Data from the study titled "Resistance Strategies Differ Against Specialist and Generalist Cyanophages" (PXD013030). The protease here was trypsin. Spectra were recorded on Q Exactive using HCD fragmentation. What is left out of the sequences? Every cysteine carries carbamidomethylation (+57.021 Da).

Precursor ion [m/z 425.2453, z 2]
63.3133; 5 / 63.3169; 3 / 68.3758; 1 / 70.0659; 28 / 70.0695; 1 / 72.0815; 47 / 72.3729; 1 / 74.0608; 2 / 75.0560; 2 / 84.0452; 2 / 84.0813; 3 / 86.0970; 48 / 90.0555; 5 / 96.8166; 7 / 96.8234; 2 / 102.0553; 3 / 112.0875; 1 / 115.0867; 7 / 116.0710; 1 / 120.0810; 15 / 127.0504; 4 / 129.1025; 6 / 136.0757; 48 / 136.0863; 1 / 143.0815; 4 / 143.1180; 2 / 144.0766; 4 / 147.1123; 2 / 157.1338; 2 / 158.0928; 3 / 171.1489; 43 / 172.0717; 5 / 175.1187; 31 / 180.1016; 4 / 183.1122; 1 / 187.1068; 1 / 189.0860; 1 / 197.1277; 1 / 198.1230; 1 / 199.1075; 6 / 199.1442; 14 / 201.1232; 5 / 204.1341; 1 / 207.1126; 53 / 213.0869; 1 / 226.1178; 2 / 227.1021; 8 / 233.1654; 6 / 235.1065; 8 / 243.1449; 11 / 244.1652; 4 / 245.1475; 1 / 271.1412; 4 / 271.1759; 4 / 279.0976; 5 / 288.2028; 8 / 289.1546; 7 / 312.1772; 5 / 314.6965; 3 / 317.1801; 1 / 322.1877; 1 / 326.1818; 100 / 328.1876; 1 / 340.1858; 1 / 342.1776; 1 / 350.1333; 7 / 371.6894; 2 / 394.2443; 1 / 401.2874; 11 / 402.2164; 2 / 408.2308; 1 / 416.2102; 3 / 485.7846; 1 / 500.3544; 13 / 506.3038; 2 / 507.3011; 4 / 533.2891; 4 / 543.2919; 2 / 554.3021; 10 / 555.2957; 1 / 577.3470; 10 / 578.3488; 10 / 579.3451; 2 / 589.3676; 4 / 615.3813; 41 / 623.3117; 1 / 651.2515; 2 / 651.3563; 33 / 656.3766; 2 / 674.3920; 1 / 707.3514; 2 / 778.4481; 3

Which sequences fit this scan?
AYDVLLR (confidence 0.99)

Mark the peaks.
72.0815 imm. V, 86.0970 imm. L/I, 112.0875 imm. R-NH3, 136.0757 imm. Y, 158.0928 y1-NH3, 175.1187 y1, 207.1126 a2, 235.1065 b2, 271.1759 y2-NH3, 279.0976 internal YD, 288.2028 y2, 328.1876 internal DVL, 350.1333 b3, 401.2874 y3, 500.3544 y4, 615.3813 y5, 778.4481 y6

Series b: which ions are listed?
b2 and b3.